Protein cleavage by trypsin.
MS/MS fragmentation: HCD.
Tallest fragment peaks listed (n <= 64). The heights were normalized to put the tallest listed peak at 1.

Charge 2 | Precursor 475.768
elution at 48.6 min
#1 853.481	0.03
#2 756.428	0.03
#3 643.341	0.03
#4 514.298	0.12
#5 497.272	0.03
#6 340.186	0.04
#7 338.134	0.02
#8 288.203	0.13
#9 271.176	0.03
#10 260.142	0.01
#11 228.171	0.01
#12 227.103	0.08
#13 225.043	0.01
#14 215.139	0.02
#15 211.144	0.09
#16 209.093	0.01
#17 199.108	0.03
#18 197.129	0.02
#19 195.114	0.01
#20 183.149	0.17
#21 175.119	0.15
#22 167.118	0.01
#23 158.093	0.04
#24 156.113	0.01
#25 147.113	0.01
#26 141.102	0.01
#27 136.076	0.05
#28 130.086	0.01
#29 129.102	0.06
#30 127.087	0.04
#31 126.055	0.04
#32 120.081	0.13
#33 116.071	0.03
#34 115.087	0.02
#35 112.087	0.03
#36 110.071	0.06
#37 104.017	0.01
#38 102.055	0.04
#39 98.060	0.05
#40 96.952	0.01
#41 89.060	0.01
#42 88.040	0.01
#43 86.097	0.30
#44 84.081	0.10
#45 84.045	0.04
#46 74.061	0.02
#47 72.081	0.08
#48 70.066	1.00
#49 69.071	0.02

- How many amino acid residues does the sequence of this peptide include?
  8 residues long.

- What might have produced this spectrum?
    PPLEPEIR [secure, 99%]

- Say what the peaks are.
  175.119 [y1], 288.203 [y2], 514.298 [y4], 643.341 [y5], 756.428 [y6], 853.481 [y7], 195.114 [b2], 158.093 [y1-NH3], 271.176 [y2-NH3], 497.272 [y4-NH3], 167.118 [a2], 183.149 [int PL-CO], 199.108 [int EP-CO], 209.093 [int EP-H2O], 211.144 [int PL], 227.103 [int EP], 340.186 [int PLE], 70.066 [imm(P)], 84.045 [imm(E-H2O)], 86.097 [imm(L/I)], 102.055 [imm(E)], 112.087 [imm(R-NH3)]

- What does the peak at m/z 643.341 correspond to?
  m/z 643.341 is labelled y5, which refers to the last 5 residues (EPEIR), charge 1+.

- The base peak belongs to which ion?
  m/z 70.066 is labelled imm(P), which refers to the immonium ion of proline.